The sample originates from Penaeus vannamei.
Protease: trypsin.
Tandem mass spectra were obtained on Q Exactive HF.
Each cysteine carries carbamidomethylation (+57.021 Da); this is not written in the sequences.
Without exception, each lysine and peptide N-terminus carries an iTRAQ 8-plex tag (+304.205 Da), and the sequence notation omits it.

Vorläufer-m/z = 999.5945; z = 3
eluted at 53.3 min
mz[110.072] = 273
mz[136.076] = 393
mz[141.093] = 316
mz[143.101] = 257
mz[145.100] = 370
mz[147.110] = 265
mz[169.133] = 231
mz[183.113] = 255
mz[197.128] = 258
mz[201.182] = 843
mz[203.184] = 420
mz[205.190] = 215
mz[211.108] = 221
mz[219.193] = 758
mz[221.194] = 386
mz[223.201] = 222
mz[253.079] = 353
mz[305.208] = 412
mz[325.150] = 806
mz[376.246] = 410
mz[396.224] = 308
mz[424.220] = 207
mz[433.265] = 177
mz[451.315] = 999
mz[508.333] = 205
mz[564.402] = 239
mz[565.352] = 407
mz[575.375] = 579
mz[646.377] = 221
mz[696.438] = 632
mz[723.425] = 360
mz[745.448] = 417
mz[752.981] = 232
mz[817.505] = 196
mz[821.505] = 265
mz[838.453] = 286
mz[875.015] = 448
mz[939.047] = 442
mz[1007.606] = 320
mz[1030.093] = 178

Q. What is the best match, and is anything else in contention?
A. ALKLDLEIEDQLSVEQIK
Certainty: 99%
Other candidates: none close

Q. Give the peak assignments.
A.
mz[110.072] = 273 unassigned
mz[136.076] = 393 unassigned
mz[141.093] = 316 unassigned
mz[143.101] = 257 unassigned
mz[145.100] = 370 unassigned
mz[147.110] = 265 unassigned
mz[169.133] = 231 unassigned
mz[183.113] = 255 unassigned
mz[197.128] = 258 unassigned
mz[201.182] = 843 unassigned
mz[203.184] = 420 unassigned
mz[205.190] = 215 unassigned
mz[211.108] = 221 unassigned
mz[219.193] = 758 unassigned
mz[221.194] = 386 unassigned
mz[223.201] = 222 unassigned
mz[253.079] = 353 unassigned
mz[305.208] = 412 unassigned
mz[325.150] = 806 unassigned
mz[376.246] = 410 b1+
mz[396.224] = 308 unassigned
mz[424.220] = 207 unassigned
mz[433.265] = 177 unassigned
mz[451.315] = 999 y1+
mz[508.333] = 205 unassigned
mz[564.402] = 239 y2+
mz[565.352] = 407 unassigned
mz[575.375] = 579 b5++
mz[646.377] = 221 unassigned
mz[696.438] = 632 b7++
mz[723.425] = 360 unassigned
mz[745.448] = 417 unassigned
mz[752.981] = 232 b8++
mz[817.505] = 196 b9++
mz[821.505] = 265 y4+
mz[838.453] = 286 unassigned
mz[875.015] = 448 b10++
mz[939.047] = 442 b11++
mz[1007.606] = 320 y6+
mz[1030.093] = 178 b13-H2O++

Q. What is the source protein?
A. ATP citrate synthase (C7M84_016871, A0A3R7PAD7), residues 55 to 72.

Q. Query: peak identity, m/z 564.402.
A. m/z 564.402 is y2+: the last 2 residues (IK), charge 1+.

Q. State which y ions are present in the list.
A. y1, y2, y4 and y6.